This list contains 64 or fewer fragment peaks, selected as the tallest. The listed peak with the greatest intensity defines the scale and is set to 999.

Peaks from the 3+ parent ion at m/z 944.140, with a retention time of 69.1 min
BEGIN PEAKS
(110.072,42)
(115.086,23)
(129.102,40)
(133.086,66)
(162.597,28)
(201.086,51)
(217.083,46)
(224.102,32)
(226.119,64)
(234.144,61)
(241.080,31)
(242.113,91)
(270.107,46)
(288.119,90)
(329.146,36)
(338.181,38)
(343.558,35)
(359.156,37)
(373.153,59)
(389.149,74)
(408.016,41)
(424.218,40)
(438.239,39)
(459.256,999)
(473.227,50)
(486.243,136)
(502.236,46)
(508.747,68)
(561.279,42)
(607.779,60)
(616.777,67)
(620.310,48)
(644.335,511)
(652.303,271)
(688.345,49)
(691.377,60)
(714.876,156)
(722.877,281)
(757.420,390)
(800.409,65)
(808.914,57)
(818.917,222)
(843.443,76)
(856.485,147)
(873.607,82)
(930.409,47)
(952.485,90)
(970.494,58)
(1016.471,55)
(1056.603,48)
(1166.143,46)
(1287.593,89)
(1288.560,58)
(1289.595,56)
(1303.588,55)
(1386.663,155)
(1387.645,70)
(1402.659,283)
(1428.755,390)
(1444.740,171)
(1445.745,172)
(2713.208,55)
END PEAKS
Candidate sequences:
- IRAEAM(ox)QEASEAVPSGMLSVLGQPQSK 0.90
Modified residues: oxidation on M6
Calculated mass: 2829.4001 Da
Explained intensity: 63%
Source protein: Malonyl-CoA-acyl carrier protein transacylase, mitochondrial (MCAT, Q8IVS2)
Residues: 177-203
Fragment annotation: 459.256 (y4) | 644.335 (y6) | 757.420 (y7) | 1428.755 (y14) | 1402.659 (b13) | 652.303 (b12(2+)) | 714.876 (y14(2+)) | 856.485 (y8) | 242.113 (PSG internal) | 288.119 (EAS internal) | 952.485 (b9-CH4SO) | 508.747 (b9(2+)) | 616.777 (b11(2+)) | 226.119 (QP internal) | 234.144 (y2) | 607.779 (b11-H2O(2+)) | 373.153 (PSGM internal) | 1016.471 (b9) | 1303.588 (b12) | 201.086 (AE internal) | 473.227 (b8(2+)) | 688.345 (b6) | 1056.603 (y10) | 217.083 (SE internal) | 270.107 (EAS-H2O internal) | 129.102 (y1-H2O) | 359.156 (ASEA internal) | 329.146 (QEA internal) | 224.102 (PSG-H2O internal)

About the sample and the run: Source species: Homo sapiens. The enzyme used for digestion was trypsin. Fragmentation technique: HCD.